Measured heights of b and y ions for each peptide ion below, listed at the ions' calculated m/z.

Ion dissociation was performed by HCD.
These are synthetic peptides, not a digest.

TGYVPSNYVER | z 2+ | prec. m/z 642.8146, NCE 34
159.076: 40 b2
175.119: 60 y1
304.162: 10 y2
322.140: 390 b3
403.230: 10 y3
421.208: 10 b4
432.714: 90 y7++
566.293: 20 y4
680.336: 30 y5
767.368: 80 y6
864.421: 999 y7
963.489: 80 y8
1126.553: 10 y9

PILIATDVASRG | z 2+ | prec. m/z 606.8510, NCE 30
211.144: 909 b2
319.172: 30 y3
324.228: 899 b3
390.210: 70 y4
437.312: 160 b4
489.278: 200 y5
501.783: 20 y10++
508.349: 60 b5
569.335: 10 b11++
604.305: 130 y6
609.397: 10 b6
705.353: 420 y7
724.424: 20 b7
776.390: 999 y8
889.474: 719 y9
1002.558: 999 y10
1115.642: 90 y11

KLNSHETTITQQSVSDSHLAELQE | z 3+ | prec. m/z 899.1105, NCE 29
148.060: 631 y1
276.119: 578 y2
389.203: 263 y3
405.709: 105 b7++
456.233: 315 b8++
512.775: 315 b9++
563.299: 526 b10++
580.320: 263 b5
627.328: 526 b11++
691.357: 526 b12++
709.363: 315 b6
734.873: 368 b13++
784.407: 158 b14++
810.410: 158 b7
926.458: 368 y8
997.482: 158 b18++
1024.542: 473 b9
1054.024: 263 b19++
1089.543: 420 b20++
1125.590: 315 b10
1128.517: 526 y10
1154.064: 999 b21++
1210.606: 736 b22++
1227.585: 210 y11
1253.648: 263 b11

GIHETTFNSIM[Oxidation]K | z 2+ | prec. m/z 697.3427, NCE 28
147.113: 110 y1
294.148: 330 y2
308.172: 500 b3
407.232: 50 y3
437.214: 270 b4
494.264: 60 y4
538.262: 120 b5
608.307: 80 y5
612.290: 999 y10++
639.310: 60 b6
668.832: 30 y11++
755.376: 90 y6
786.378: 50 b7
856.423: 180 y7
900.421: 110 b8
957.471: 430 y8
987.453: 150 b9
1086.514: 460 y9
1100.537: 90 b10
1223.573: 50 y10
1247.573: 80 b11

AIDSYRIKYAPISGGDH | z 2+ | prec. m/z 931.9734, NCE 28
156.077: 999 y1
185.128: 40 b2
271.104: 200 y2
300.155: 30 b3
328.125: 150 y3
385.147: 380 y4
387.187: 30 b4
472.179: 779 y5
585.263: 60 y6
682.315: 779 y7
696.388: 50 b12++
706.352: 130 b6
738.883: 20 y13++
739.904: 20 b13++
753.353: 350 y8
782.399: 420 y14++
819.436: 90 b7
839.913: 90 y15++
854.439: 849 b16++
896.455: 20 y16++
916.416: 220 y9
947.531: 270 b8
1044.511: 80 y10
1110.594: 220 b9
1157.595: 30 y11
1181.631: 579 b10
1278.684: 30 b11
1391.768: 210 b12
1478.800: 70 b13
1535.822: 50 b14
1592.843: 40 b15
1678.818: 20 y15
1707.870: 150 b16

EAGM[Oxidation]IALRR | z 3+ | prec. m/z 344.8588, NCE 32
175.119: 896 y1
222.656: 103 y3++
258.174: 655 y4++
314.716: 999 y5++
331.220: 69 y2
388.234: 138 y6++
416.745: 517 y7++
444.304: 103 y3
452.263: 69 y8++
515.341: 241 y4
628.425: 69 y5

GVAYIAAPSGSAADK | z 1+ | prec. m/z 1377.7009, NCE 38
147.113: 140 y1
157.097: 360 b2
228.134: 999 b3
262.140: 320 y2
333.177: 300 y3
391.198: 220 b4
404.214: 270 y4
491.246: 140 y5
504.282: 40 b5
548.267: 250 y6
575.319: 40 b6
635.299: 190 y7
732.352: 659 y8
803.389: 150 y9
874.427: 40 y10

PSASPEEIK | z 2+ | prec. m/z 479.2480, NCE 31
147.113: 180 y1
185.092: 270 b2
256.129: 80 b3
260.197: 200 y2
308.171: 20 y5++
343.161: 110 b4
389.239: 60 y3
440.214: 10 b5
518.282: 20 y4
569.257: 40 b6
615.335: 400 y5
698.299: 110 b7
702.367: 250 y6
773.404: 490 y7
811.383: 20 b8
860.436: 999 y8